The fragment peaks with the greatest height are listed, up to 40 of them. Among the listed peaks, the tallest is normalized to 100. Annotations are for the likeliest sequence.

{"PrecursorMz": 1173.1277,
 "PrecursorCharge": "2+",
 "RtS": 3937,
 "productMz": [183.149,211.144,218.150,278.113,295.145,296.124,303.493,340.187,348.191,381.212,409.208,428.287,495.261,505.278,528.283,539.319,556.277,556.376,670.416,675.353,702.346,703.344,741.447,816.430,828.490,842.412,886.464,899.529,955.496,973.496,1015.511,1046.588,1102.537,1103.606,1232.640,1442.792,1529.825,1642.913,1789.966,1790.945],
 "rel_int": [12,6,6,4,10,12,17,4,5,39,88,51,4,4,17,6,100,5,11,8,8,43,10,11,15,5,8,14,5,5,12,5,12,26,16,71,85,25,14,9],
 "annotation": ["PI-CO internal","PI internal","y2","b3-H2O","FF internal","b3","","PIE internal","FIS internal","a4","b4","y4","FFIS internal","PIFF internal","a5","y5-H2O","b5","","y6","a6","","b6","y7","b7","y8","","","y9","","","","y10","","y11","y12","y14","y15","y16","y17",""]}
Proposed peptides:
#1 (pyro)-QSPIFFISPIEGFASALEPLAK	99%
PTMs: cyclisation to pyroglutamate on the N-terminus
Molecular formula: C113H169N23O31
Theoretical neutral mass: 2344.2355 Da
Matched intensity: 89%
Backbone bonds with an ion: 15 of 21
Organism: Drosophila melanogaster
Neutral mass: 2344.241 Da
Residues the ladder does not order: Q1-P3, P9-I10, L17-E18, P19-L20, A21-K22

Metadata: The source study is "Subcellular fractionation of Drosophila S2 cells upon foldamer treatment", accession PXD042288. Organism of origin: Drosophila melanogaster. Sample details: material: cultured cells; medium: Schneider's Drosophila medium; time: 48 h. Peptides were produced with trypsin as the protease. Run on Q Exactive HF, fragmented with HCD.